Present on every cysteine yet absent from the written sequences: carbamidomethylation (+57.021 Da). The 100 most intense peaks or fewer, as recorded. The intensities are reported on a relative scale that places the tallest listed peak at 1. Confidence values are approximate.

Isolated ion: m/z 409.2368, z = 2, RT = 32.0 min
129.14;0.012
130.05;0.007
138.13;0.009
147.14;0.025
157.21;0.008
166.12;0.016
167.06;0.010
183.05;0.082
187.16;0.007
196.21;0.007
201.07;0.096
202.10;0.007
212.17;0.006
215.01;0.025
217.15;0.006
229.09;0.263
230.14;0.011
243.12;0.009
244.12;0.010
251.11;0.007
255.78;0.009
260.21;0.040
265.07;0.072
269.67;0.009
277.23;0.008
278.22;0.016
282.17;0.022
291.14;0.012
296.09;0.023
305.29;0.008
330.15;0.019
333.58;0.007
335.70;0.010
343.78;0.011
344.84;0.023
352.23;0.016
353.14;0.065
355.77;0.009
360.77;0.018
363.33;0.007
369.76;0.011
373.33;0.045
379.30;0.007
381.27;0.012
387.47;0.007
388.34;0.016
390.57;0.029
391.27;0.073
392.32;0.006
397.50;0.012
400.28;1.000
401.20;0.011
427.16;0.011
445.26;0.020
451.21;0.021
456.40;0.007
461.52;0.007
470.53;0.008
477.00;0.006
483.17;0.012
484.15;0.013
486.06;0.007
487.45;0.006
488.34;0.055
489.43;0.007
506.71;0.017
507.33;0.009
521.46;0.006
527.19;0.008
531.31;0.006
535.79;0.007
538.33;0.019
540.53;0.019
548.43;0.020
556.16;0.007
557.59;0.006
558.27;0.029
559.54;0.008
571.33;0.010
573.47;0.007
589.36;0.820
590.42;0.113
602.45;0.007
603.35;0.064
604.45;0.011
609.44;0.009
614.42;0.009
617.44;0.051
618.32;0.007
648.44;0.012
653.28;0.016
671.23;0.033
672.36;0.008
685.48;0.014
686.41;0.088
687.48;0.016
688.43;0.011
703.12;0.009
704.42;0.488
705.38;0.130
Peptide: IDTDLLK
Est. probability: 99%
Chemical formula: C36H64N8O13; Precursor mass error: -0.3 ppm; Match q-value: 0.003; Source protein: Putative cysteine protease YraA (yraA, O06006); Position in protein: 110-116; Taxon: Bacillus subtilis; Measured neutral mass: 816.459 Da; Peptide ends: one end was not made by the enzyme; Stretches of unproven order: none
Fragment annotation: y1 +K at 147.14, y2 +L at 260.21, y3 +L at 373.33, y4 +D at 488.34, y5 +T at 589.36, y6 +D at 704.42, b2 +ID at 229.09, b4 +TD at 445.26, b5 +L at 558.27, b6 +L at 671.23, y6-18 at 686.41, a2 at 201.07, p-18(2+) at 400.28, y4 13C at 489.43, y5 13C at 590.42, b6 13C at 672.36, y6-18 13C at 687.48, y6 13C at 705.38

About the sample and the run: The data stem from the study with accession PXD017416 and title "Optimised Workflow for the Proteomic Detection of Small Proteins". The material is from Bacillus subtilis subsp. subtilis str. 168. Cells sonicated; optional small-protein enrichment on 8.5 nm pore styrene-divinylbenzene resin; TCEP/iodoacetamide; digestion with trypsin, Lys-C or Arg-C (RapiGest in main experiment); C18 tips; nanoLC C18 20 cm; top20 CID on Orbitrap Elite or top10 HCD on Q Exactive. Experimental condition: strain: 168 trp+; material: cells (intracellular proteins); extract: Lys-C digest; method: LTQ Orbitrap Elite, CID. The digest was prepared with trypsin. Fragmented by CID. The fragment scans are low resolution (about ±0.5 m/z).